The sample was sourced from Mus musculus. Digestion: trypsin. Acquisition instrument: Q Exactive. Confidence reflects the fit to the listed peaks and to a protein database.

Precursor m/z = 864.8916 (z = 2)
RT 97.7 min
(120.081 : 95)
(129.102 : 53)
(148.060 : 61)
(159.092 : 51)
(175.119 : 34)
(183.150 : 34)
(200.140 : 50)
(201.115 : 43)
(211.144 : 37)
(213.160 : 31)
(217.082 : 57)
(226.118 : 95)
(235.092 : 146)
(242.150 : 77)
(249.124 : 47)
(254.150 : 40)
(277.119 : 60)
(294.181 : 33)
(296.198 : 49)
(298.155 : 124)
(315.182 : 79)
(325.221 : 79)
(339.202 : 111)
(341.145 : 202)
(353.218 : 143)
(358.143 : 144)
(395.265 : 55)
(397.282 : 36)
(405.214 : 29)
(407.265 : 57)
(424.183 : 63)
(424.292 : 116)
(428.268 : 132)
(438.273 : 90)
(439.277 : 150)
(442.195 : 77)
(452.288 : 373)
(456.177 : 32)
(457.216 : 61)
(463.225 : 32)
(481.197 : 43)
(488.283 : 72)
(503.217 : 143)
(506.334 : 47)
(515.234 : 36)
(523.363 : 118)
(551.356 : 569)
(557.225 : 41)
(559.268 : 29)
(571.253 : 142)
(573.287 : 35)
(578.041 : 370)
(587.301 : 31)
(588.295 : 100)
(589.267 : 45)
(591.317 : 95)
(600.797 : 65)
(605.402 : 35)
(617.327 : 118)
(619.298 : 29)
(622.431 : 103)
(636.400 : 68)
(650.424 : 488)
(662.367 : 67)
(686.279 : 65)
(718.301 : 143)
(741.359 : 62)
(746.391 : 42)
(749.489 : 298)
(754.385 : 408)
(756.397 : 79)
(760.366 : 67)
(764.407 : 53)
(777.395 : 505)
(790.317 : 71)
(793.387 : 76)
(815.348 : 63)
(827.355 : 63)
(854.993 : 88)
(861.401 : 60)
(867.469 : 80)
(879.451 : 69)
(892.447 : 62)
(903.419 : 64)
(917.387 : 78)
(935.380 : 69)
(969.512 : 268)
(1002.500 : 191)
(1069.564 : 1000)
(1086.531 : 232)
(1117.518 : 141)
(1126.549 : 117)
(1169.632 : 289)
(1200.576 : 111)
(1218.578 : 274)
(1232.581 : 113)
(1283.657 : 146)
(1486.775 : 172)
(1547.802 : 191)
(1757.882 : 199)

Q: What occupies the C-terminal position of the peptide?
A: The residue is glutamate (E).

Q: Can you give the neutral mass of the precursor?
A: Taking the proton mass 1.00728 off the m/z and then multiplying by 2 gives 1727.769 Da.

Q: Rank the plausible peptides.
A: WKISFDPQDTFESE
Posterior probability: 99%

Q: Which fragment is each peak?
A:
  120.081 immonium F
  148.060 y(1)
  159.092 immonium W
  217.082 y(2)-H2O
  235.092 y(2)
  298.155 b(2)-NH3
  315.182 b(2)
  428.268 b(3)
  559.268 b(9)++
  662.367 b(5)
  760.366 b(6)-NH3
  777.395 b(6)
  1002.500 b(8)
  1117.518 b(9)
  1200.576 b(10)-H2O
  1218.578 b(10)

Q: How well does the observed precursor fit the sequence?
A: The error is +0.4 ppm relative to the theoretical m/z of 864.8912.

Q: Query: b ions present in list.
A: b2, b3, b5, b6, b8, b9 and b10.

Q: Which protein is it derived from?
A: Serine protease inhibitor A3K (Serpina3k, P07759), residues 216 to 229; the same sequence is also encoded elsewhere (other genes: 1).

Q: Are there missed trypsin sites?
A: 1 missed: after K2.